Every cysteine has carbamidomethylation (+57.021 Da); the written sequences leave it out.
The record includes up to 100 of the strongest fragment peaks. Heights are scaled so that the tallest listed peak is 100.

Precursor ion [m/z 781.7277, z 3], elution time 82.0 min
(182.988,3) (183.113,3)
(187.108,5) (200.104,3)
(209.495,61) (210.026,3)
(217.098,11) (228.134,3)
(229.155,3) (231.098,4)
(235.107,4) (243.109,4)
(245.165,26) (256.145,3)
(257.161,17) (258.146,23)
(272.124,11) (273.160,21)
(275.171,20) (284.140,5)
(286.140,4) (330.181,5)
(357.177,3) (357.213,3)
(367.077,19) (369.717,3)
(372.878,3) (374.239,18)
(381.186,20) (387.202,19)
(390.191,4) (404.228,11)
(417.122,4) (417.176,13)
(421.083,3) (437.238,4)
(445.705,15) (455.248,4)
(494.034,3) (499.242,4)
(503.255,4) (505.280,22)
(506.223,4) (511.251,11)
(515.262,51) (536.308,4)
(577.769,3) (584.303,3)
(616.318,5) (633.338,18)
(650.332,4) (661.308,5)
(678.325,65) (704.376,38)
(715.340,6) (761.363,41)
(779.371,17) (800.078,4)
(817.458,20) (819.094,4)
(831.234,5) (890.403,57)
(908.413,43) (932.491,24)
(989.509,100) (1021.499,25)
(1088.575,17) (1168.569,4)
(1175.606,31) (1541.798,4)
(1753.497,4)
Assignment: (+26.02)-VFNQYTELFSVGDLAQMVQK - probable, 90%
Mods: an acetaldehyde adduct on the N-terminus | Calculated mass: 2342.1617 Da | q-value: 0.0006 | Protein: Sulfolipid biosynthesis protein SqdB (sqdB, P73128) | Observed mass: 2342.161 Da | Order taken from the database: V1-F2, Q19-K20
Fragment annotation: {"internal-SV": 187.108, "internal-AQ": 200.104, "internal-FS-H2O": 217.098, "internal-VQ": 228.134, "internal-TE": 231.098, "internal-FS": 235.107, "internal-NQ": 243.109, "a2+": 245.165, "y2-H2O+": 257.161, "y2-NH3+": 258.146, "internal-VGD": 272.124, "b2+": 273.160, "y2+": 275.171, "internal-GDL": 286.140, "internal-GDLA": 357.177, "y3-NH3+": 357.213, "y3+": 374.239, "b3+": 387.202, "y4+": 505.280, "b4+": 515.262, "y5-NH3+": 616.318, "y5+": 633.338, "a5+": 650.332, "b5+": 678.325, "y6+": 704.376, "b6-H2O+": 761.363, "b6+": 779.371, "y7+": 817.458, "b7-H2O+": 890.403, "b7+": 908.413, "y8+": 932.491, "y9+": 989.509, "b8+": 1021.499, "y10+": 1088.575, "b9+": 1168.569, "y11+": 1175.606}

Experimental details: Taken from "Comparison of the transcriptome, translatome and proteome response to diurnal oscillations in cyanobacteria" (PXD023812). Taxonomy: Synechocystis sp. PCC 6803 substr. GT-I. Sample details: strain: PCC 6803 substrain GT-I; material: cells; medium: BG-11; setting: turbidostat photobioreactor, artificial day-night light regime, 7% CO2. Enzyme: trypsin. Spectra were recorded on Q Exactive HF using HCD fragmentation.